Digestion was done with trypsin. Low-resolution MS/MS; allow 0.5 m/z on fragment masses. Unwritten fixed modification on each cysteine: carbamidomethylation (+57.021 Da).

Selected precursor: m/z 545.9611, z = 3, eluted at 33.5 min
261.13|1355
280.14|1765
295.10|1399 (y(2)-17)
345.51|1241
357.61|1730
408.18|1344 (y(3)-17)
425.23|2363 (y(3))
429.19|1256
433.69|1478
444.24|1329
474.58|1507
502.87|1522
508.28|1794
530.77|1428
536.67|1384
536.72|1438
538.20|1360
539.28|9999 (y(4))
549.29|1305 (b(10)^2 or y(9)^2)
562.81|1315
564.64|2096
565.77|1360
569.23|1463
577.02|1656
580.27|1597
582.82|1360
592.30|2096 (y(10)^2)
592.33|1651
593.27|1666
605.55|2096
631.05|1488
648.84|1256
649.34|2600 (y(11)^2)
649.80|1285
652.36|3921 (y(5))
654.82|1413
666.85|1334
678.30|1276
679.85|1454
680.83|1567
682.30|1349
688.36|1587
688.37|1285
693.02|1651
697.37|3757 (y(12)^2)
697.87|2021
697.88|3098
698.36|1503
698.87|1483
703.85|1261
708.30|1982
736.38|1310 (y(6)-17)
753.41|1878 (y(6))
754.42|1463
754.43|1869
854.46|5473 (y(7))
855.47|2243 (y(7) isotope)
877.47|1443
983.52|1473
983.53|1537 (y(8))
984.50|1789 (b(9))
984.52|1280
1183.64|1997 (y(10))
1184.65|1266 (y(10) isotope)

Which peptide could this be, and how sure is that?
NQPLSLETTINLHR
Certainty: almost certain, 99%

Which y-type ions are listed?
y3, y4, y5, y6, y7, y8, y10, y11 and y12.